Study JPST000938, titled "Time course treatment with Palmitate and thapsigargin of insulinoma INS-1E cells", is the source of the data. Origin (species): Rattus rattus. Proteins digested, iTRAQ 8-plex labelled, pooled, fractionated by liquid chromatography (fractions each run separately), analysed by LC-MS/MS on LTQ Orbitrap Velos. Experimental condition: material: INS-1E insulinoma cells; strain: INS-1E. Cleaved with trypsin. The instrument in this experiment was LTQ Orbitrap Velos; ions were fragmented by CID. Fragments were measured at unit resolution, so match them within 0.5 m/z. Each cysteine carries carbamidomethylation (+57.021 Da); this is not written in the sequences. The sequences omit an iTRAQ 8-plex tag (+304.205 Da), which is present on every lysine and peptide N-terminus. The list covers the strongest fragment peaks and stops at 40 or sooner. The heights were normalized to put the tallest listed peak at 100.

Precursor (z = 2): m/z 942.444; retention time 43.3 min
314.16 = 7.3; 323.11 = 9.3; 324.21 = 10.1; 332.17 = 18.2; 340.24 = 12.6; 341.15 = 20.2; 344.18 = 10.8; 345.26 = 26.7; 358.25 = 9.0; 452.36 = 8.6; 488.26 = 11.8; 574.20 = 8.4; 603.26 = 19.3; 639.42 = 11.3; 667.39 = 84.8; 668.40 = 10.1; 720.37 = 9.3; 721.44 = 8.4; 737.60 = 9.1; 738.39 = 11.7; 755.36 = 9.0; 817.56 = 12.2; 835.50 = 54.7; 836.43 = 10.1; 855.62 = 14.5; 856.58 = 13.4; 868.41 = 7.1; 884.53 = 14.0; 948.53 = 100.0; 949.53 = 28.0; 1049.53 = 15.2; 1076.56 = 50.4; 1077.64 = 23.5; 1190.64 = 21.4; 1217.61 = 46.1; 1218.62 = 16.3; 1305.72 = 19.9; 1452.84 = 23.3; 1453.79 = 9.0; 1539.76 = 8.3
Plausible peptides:
1) M[+15.9949]TNPAIQNDFSYY (firm)
Modified residues: oxidation on M1; Calculated mass: 1882.8714 Da; Matched intensity: 71%; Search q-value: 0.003; Source protein: Fam49b protein (Cyrib, B2GUZ9); Location: 147-159; Observed mass: 1882.873 Da; Specificity: one end was not made by the enzyme; Residues the ladder does not order: T2-N3, P4-A5
What each peak is: y2 (345.26), b1 (452.36), a3 (639.42), b3 (667.39), b3 isotope (668.40), b5-H2O (817.56), b5 (835.50), b5 isotope (836.43), b6 (948.53), b6 isotope (949.53), y8 (1049.53), b7 (1076.56), b7 isotope (1077.64), b8 (1190.64), y10 (1217.61), y10 isotope (1218.62), b9 (1305.72), b10 (1452.84), b10 isotope (1453.79), b11 (1539.76)